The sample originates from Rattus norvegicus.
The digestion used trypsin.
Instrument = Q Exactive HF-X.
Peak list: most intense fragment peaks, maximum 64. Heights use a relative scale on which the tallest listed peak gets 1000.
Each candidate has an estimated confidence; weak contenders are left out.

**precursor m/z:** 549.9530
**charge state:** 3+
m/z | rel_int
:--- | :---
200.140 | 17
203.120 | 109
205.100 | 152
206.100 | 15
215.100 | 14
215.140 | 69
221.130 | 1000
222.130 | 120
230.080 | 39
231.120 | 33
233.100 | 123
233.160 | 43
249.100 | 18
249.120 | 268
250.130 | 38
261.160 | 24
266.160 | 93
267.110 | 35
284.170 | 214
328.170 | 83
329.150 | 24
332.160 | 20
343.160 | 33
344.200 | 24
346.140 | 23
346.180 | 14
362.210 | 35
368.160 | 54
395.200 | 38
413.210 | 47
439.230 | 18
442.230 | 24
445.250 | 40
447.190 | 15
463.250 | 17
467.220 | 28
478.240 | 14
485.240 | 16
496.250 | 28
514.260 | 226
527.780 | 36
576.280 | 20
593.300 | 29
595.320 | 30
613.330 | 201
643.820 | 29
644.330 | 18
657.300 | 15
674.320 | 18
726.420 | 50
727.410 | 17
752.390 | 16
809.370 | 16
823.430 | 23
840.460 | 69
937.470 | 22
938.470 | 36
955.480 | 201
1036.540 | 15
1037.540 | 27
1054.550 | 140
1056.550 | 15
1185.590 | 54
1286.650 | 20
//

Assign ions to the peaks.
{"284.170": "y_2+", "413.210": "y_3+", "514.260": "y_4+", "613.330": "y_5+", "726.420": "y_6+", "840.460": "y_7+", "955.480": "y_8+", "478.240": "y_8++", "1054.550": "y_9+", "527.780": "y_9++", "1185.590": "y_10+", "593.300": "y_10++", "1286.650": "y_11+", "643.820": "y_11++", "249.120": "b_2+", "362.210": "b_3+", "463.250": "b_4+", "266.160": "y_2-H2O+", "395.200": "y_3-H2O+", "496.250": "y_4-H2O+", "595.320": "y_5-H2O+", "823.430": "y_7-NH3+", "937.470": "y_8-H2O+", "938.470": "y_8-NH3+", "1036.540": "y_9-H2O+", "1037.540": "y_9-NH3+", "344.200": "b_3-H2O+", "445.250": "b_4-H2O+", "576.280": "b_5-H2O+", "221.130": "a_2+", "215.100": "int(VD)", "215.140": "int(LT)", "249.100": "int(EH-H2O)", "261.160": "int(FL)", "267.110": "int(EH)", "328.170": "int(LTM-H2O)", "332.160": "int(TMV)", "343.160": "int(DNL)", "346.140": "int(MVD)", "346.180": "int(LTM)", "442.230": "int(VDNL)", "447.190": "int(TMVD)", "467.220": "int(VTEH)"}

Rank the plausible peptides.
TFLTMVDNLVTEHK
Reliability: 99%